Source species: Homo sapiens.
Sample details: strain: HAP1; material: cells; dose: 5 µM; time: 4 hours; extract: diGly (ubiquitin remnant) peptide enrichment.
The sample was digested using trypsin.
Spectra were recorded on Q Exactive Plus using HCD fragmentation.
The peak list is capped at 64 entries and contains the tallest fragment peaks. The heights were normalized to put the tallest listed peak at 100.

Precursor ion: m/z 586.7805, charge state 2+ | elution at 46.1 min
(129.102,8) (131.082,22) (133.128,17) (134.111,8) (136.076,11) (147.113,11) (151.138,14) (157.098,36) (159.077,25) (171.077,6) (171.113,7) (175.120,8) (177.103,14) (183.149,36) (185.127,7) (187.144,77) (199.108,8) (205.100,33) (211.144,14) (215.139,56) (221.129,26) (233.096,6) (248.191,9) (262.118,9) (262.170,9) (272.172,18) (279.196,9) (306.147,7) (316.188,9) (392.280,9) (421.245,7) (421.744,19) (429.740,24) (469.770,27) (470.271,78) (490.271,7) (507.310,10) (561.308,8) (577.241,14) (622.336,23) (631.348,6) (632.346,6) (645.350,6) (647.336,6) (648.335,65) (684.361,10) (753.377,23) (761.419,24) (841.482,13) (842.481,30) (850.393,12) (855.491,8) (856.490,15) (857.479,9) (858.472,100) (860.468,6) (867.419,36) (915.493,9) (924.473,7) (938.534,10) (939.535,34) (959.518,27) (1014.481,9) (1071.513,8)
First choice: TGFNMDDLQK(+4) [very strong, 99%]
Elemental formula: C49H73[2H]4N13O18S
Theoretical neutral mass: 1171.5481 Da
Precursor mass error: -1.4 ppm
Taxon: Homo sapiens
Observed mass: 1171.546 Da
Order not shown by the fragments: none
Peaks accounted for:
* 867.419 = y7
* 159.077 = b2
* 753.377 = y6
* 622.336 = y5
* 131.082 = a2
* 133.128 = y1-H2O
* 151.138 = y1
* 850.393 = y7-NH3
* 507.310 = y4
* 1014.481 = y8
* 392.280 = y3
* 262.170 = y2-NH3
* 279.196 = y2
* 134.111 = y1-NH3
* 1071.513 = y9
* 306.147 = b3